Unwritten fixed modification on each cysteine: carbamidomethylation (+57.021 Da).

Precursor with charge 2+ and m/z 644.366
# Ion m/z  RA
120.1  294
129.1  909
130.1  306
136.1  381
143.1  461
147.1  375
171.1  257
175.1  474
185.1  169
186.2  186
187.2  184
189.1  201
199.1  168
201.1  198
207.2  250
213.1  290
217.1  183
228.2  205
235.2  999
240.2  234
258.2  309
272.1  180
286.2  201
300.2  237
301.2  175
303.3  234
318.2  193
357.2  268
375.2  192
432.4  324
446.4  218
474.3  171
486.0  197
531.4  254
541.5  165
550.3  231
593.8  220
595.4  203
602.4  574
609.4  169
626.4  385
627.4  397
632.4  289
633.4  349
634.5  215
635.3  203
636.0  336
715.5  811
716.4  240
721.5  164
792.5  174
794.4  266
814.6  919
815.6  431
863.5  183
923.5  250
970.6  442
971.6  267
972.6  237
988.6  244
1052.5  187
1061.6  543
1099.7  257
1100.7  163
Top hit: TSEGVVLAVEKR (99%)
Intensity explained: 41% | Bond coverage: 11 of 11 | Source protein: Proteasome subunit alpha type (A0A913XI69) | Position in protein: 42-53 | Species: Exaiptasia diaphana | Measured neutral mass: 1286.717 Da
Peak assignments: 814.6 is y7, 715.5 is y6, 602.4 is y5, 175.1 is y1, 970.6 is y9, 815.6 is y7 M+1, 432.4 is y3, 357.2 is b4-18, 971.6 is y9 M+1, 171.1 is b2-18, 1099.7 is y10, 531.4 is y4, 716.4 is y6 M+1, 300.2 is b3-18, 303.3 is y2, 550.3 is y10(2+), 593.8 is y11(2+), 446.4 is a5, 286.2 is y2-17, 189.1 is b2, 486.0 is y9(2+), 318.2 is b3, 375.2 is b4, 474.3 is b5, 1100.7 is y10 M+1

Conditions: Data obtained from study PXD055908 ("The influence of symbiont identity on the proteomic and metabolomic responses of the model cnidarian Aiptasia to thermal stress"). The sample derives from Exaiptasia diaphana. Sample conditions: material: host tissue fraction (symbionts removed). The digest was prepared with trypsin. Spectra were acquired by HCD fragmentation; the instrument was Orbitrap Fusion Lumos. The fragment scans are low resolution (about ±0.5 m/z).